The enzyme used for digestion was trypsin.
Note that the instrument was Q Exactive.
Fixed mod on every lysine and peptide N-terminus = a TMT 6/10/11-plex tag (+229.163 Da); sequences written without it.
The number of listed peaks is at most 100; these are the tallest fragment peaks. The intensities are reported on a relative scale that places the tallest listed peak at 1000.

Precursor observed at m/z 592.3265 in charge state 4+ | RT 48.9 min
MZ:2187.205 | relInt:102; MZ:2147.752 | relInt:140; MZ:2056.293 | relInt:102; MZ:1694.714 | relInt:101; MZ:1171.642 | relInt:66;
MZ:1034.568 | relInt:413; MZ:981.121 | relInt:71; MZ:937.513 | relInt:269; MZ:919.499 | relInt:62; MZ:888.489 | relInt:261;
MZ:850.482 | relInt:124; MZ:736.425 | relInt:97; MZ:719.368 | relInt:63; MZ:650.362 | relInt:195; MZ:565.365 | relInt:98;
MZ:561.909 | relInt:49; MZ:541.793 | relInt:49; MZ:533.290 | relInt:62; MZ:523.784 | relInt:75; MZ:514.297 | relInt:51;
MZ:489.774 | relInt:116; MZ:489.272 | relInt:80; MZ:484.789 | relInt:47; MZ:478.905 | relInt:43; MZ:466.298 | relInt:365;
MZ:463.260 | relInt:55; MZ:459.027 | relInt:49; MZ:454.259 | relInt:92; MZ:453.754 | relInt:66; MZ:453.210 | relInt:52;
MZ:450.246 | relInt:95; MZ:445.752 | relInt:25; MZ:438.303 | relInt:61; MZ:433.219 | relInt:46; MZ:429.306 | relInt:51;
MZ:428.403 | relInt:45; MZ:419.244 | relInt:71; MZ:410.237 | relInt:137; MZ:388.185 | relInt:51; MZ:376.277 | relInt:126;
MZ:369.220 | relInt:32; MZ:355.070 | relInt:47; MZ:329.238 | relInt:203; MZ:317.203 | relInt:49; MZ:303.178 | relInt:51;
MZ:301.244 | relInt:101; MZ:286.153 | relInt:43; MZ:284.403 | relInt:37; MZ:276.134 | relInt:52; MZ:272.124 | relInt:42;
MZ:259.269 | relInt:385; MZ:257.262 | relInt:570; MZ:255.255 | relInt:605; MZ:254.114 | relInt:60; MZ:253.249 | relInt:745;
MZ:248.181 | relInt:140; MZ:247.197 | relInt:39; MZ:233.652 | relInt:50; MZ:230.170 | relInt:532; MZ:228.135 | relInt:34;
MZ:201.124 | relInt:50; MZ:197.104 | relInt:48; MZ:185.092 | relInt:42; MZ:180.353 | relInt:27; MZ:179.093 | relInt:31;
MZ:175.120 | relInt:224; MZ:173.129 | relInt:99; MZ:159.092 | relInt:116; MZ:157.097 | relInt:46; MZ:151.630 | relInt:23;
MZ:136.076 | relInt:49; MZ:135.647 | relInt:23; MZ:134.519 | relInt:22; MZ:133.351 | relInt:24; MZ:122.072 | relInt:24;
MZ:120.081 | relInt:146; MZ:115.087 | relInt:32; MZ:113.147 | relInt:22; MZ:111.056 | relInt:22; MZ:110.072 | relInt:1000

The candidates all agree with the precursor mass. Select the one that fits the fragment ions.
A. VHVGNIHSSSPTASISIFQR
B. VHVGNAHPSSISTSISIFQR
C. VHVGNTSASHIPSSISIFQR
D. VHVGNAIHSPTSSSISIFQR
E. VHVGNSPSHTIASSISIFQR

Answer C: VHVGNTSASHIPSSISIFQR.

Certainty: 99%
Peak identities: 110.07 is imm(H); 120.08 is imm(F); 157.10 is int VG; 173.13 is int SI-CO; 175.12 is y(1); 185.09 is int PS; 201.12 is int SI; 230.17 is tag ion; 233.65 is b(2)²⁺; 254.11 is int PSS-H2O; 272.12 is int PSS; 276.13 is int FQ; 286.15 is y(2)-NH3; 301.24 is a(1); 303.18 is y(2); 329.24 is b(1); 410.24 is b(6)-H2O²⁺; 419.24 is b(6)²⁺; 433.22 is y(3)-NH3; 438.30 is a(2); 450.25 is y(3); 453.75 is b(7)-H2O²⁺; 466.30 is b(2); 489.27 is b(8)-H2O²⁺; 541.79 is b(9)²⁺; 565.37 is b(3); 650.36 is y(5); 736.43 is b(5); 850.48 is y(7); 919.50 is y(8)-H2O; 937.51 is y(8); 1034.57 is y(9)